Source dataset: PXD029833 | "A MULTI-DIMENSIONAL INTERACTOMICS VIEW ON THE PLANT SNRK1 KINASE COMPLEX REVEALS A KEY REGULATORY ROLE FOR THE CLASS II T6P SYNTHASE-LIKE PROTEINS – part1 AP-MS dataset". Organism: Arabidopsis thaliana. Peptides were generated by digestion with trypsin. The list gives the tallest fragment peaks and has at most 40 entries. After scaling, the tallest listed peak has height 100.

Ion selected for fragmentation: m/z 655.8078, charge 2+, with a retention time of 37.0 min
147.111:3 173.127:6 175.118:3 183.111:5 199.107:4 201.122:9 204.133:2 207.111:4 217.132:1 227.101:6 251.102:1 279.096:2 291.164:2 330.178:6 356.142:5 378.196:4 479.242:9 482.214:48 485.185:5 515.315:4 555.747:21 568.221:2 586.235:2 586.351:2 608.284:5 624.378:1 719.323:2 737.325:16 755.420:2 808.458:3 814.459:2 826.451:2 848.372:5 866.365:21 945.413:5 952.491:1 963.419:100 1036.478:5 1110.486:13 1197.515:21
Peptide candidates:
1) ISFPEEETSSGK (very strong)
Modified residues: none
Molecular formula: C56H87N13O23
Monoisotopic mass: 1309.6038 Da
Mass error: -2.1 ppm
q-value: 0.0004
Order not fixed by the main ion series: none
Fragment assignments:
* 147.111 = y_1
* 173.127 = a_2
* 183.111 = b_2-18
* 199.107 = int. PE-28
* 201.122 = b_2
* 204.133 = y_2
* 227.101 = int. PE
* 291.164 = y_3
* 330.178 = b_3-18
* 356.142 = int. PEE
* 378.196 = y_4
* 479.242 = y_5
* 482.214 = y_9^2+
* 485.185 = int. PEEE
* 555.747 = y_10^2+
* 586.235 = int. PEEET
* 608.284 = y_6
* 737.325 = y_7
* 866.365 = y_8
* 945.413 = y_9-18
* 963.419 = y_9
* 1110.486 = y_10
* 1197.515 = y_11